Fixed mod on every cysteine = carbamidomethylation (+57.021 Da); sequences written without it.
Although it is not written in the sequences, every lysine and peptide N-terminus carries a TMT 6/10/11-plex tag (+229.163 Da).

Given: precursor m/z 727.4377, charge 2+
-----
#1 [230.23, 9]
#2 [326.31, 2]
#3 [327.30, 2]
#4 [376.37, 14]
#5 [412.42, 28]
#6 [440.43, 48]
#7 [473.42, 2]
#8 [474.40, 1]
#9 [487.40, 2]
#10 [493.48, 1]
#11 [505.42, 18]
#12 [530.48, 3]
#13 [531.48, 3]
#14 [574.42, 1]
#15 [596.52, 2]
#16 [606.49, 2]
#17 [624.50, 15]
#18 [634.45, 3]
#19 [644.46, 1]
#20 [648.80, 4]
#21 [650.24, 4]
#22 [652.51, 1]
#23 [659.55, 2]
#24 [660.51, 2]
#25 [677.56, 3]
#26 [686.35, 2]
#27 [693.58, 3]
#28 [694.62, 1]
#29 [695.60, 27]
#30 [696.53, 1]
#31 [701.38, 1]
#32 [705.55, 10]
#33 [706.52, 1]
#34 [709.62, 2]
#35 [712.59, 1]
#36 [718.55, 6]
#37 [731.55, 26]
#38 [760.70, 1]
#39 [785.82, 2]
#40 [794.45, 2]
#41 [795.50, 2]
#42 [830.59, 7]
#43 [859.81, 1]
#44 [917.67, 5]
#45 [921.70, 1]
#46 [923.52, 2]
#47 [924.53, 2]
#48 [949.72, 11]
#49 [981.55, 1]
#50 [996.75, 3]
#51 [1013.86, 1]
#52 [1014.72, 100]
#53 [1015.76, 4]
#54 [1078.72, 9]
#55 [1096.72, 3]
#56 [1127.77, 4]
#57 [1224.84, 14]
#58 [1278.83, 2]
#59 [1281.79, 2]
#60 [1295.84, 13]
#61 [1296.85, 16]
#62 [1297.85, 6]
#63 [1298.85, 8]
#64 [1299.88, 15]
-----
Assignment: PLPSVPEEK, 0.99
Formula: C61[13C]8H114N12[15N]2O19
Bonds covered: 8 of 8
From protein: Serine/threonine-protein kinase PAK 2 (PAK2, Q13177)
Location: 39-47
Species: Homo sapiens
Residues whose order the peaks leave open: none
Fragment assignments:
-----
#1 [230.23, 9] [unassigned]
#2 [326.31, 2] [unassigned]
#3 [327.30, 2] [unassigned]
#4 [376.37, 14] [y1]
#5 [412.42, 28] [a2]
#6 [440.43, 48] [b2]
#7 [473.42, 2] [unassigned]
#8 [474.40, 1] [unassigned]
#9 [487.40, 2] [unassigned]
#10 [493.48, 1] [unassigned]
#11 [505.42, 18] [y2]
#12 [530.48, 3] [unassigned]
#13 [531.48, 3] [unassigned]
#14 [574.42, 1] [unassigned]
#15 [596.52, 2] [unassigned]
#16 [606.49, 2] [unassigned]
#17 [624.50, 15] [b4]
#18 [634.45, 3] [y3]
#19 [644.46, 1] [unassigned]
#20 [648.80, 4] [unassigned]
#21 [650.24, 4] [unassigned]
#22 [652.51, 1] [unassigned]
#23 [659.55, 2] [unassigned]
#24 [660.51, 2] [unassigned]
#25 [677.56, 3] [unassigned]
#26 [686.35, 2] [unassigned]
#27 [693.58, 3] [unassigned]
#28 [694.62, 1] [unassigned]
#29 [695.60, 27] [a5]
#30 [696.53, 1] [unassigned]
#31 [701.38, 1] [unassigned]
#32 [705.55, 10] [b5-H2O]
#33 [706.52, 1] [b5-H2O M+1]
#34 [709.62, 2] [unassigned]
#35 [712.59, 1] [unassigned]
#36 [718.55, 6] [prec-H2O(2+)]
#37 [731.55, 26] [y4]
#38 [760.70, 1] [unassigned]
#39 [785.82, 2] [unassigned]
#40 [794.45, 2] [unassigned]
#41 [795.50, 2] [unassigned]
#42 [830.59, 7] [y5]
#43 [859.81, 1] [unassigned]
#44 [917.67, 5] [y6]
#45 [921.70, 1] [unassigned]
#46 [923.52, 2] [unassigned]
#47 [924.53, 2] [unassigned]
#48 [949.72, 11] [b7]
#49 [981.55, 1] [unassigned]
#50 [996.75, 3] [y7-H2O]
#51 [1013.86, 1] [unassigned]
#52 [1014.72, 100] [y7]
#53 [1015.76, 4] [y7 M+1]
#54 [1078.72, 9] [b8]
#55 [1096.72, 3] [unassigned]
#56 [1127.77, 4] [y8]
#57 [1224.84, 14] [unassigned]
#58 [1278.83, 2] [unassigned]
#59 [1281.79, 2] [unassigned]
#60 [1295.84, 13] [unassigned]
#61 [1296.85, 16] [unassigned]
#62 [1297.85, 6] [unassigned]
#63 [1298.85, 8] [unassigned]
#64 [1299.88, 15] [unassigned]
-----

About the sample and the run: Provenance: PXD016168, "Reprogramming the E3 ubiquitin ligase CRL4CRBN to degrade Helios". Sample origin: Homo sapiens. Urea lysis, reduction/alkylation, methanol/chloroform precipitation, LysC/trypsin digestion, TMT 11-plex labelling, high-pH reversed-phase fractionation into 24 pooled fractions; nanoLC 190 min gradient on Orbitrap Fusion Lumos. Experimental condition: run type: fraction series; strain: Jurkat; material: cells; health: T-cell acute lymphoblastic leukemia cell line; time: 4 hours; tmt channels: vehicle (DMSO) x3, ALV1 1 µM, ALV2 1 µM; fraction: 18. Protein digestion was performed with trypsin. The spectra come from Orbitrap Fusion Lumos, and fragmentation was by CID. Low-resolution MS/MS; allow 0.5 m/z on fragment masses.